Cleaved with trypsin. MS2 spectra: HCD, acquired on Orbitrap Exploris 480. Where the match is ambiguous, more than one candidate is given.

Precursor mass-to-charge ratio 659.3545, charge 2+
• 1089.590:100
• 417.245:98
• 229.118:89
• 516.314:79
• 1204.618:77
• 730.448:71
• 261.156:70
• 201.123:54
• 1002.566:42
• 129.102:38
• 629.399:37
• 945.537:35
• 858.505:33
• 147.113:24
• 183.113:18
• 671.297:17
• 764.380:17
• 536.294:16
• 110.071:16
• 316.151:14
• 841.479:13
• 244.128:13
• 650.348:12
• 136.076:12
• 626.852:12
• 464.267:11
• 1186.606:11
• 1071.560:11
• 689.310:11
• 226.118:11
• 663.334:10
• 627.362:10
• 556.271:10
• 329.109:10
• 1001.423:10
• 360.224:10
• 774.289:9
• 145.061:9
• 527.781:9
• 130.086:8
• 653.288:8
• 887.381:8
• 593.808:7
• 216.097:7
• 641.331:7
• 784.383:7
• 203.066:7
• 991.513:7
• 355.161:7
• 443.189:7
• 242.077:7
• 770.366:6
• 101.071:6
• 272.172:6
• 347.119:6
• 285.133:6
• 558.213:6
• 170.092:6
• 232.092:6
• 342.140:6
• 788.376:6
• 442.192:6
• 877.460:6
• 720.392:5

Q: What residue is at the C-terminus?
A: Residue: lysine (K).

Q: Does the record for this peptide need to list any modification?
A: None.

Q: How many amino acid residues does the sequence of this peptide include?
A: Its length is 13 residues.

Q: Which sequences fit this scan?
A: IDSGSQTIVGVNK
Confidence: very strong, 99%

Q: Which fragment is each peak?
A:
y(11) 1089.590
y(4) 417.245
b(2) 229.118
y(5) 516.314
y(12) 1204.618
y(7) 730.448
y(2) 261.156
a(2) 201.123
y(10) 1002.566
y(1)-H2O 129.102
y(6) 629.399
y(9) 945.537
y(8) 858.505
y(1) 147.113
b(7)-H2O 671.297
y(11)-H2O(2+) 536.294
b(3) 316.151
y(8)-NH3 841.479
y(2)-NH3 244.128
prec-H2O(2+) 650.348
y(9)-H2O(2+) 464.267
y(12)-H2O 1186.606
b(7) 689.310
y(3) 360.224
SG internal 145.061
y(1)-NH3 130.086
y(12)-H2O(2+) 593.808
SQ internal 216.097
b(8)-H2O 784.383
DS internal 203.066
b(4)-H2O 355.161
Imm-Q 101.071
DSGS internal 347.119
SGS internal 232.092
b(5)-H2O 442.192

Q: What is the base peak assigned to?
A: m/z 1089.590 = y(11); the last 11 residues (SGSQTIVGVNK), charge 1+.

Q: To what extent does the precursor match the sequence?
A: The calculated m/z equals 659.3541; accordingly, the error equals +0.6 ppm.

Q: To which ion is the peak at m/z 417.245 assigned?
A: m/z 417.245 is due to y(4), that is, the last 4 residues (GVNK), charge 1+.

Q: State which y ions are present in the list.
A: y1, y2, y3, y4, y5, y6, y7, y8, y9, y10, y11 and y12.